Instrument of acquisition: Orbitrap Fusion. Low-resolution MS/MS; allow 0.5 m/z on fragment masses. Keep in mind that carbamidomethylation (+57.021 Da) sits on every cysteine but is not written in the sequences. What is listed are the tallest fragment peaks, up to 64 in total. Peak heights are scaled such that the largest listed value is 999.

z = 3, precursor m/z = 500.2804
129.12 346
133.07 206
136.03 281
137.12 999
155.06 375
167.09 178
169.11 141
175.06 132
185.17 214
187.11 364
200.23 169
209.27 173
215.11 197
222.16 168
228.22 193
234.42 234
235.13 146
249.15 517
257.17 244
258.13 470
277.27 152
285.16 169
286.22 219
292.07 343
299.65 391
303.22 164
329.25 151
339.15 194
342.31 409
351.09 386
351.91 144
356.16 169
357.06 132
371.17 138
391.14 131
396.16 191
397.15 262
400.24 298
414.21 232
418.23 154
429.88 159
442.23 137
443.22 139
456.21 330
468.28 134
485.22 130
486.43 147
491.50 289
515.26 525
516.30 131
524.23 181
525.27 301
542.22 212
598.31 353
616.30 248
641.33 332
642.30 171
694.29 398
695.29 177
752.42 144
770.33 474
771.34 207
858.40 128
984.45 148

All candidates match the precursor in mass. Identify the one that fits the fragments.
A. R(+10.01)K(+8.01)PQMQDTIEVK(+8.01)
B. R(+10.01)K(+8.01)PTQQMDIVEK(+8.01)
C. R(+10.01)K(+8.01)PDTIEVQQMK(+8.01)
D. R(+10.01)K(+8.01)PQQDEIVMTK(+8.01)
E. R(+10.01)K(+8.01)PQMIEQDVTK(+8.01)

C (R(+10.01)K(+8.01)PDTIEVQQMK(+8.01)).

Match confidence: confident
Identified fragments:
* 155.06 = y1
* 286.22 = y2
* 414.21 = y3
* 542.22 = y4
* 641.33 = y5
* 770.33 = y6
* 442.23 = y7 2+
* 984.45 = y8
* 303.22 = b2
* 400.24 = b3
* 515.26 = b4
* 258.13 = b4 2+
* 616.30 = b5
* 858.40 = b7
* 429.88 = b7 2+
* 137.12 = y1-H2O
* 396.16 = y3-H2O
* 397.15 = y3-NH3
* 524.23 = y4-H2O
* 285.16 = b2-H2O
* 598.31 = b5-H2O or b10-H2O 2+
* 516.30 = b4 13C
* 642.30 = y5 13C
* 771.34 = y6 13C